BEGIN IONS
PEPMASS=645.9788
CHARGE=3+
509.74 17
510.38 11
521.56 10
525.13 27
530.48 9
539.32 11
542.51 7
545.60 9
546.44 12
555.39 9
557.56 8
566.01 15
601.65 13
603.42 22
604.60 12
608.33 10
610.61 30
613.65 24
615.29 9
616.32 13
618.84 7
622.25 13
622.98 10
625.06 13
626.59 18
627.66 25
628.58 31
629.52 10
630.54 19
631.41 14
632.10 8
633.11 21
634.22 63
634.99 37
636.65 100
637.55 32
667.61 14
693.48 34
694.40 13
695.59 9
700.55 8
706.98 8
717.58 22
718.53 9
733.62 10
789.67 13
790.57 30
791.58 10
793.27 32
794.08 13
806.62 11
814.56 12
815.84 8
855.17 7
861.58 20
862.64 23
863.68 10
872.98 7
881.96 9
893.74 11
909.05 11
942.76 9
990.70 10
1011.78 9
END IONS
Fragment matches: 546.44 -> y4, 693.48 -> y5, 806.62 -> y6, 893.74 -> y7, 610.61 -> y10^2+, 667.61 -> y11^2+, 603.42 -> b5, 717.58 -> b6, 814.56 -> b7, 566.01 -> b10^2+, 700.55 -> b6-NH3, 694.40 -> y5 isotope, 718.53 -> b6 isotope
Candidate: KTMEINPDNSIM(+15.99)EELR, probability 90%
Modified residues: oxidation on M12 | Theoretical neutral mass: 1934.9078 Da

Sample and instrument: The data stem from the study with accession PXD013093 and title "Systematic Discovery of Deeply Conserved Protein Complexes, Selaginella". Organism: Selaginella moellendorffii. Sample conditions: run type: fraction series; material: green tissue; extract: native protein extract, size exclusion chromatography; fraction: SEC fraction 20. The peptides come from proteins digested with trypsin. The instrument used was Orbitrap Fusion Lumos. Expect fragment mass errors of up to 0.5 m/z.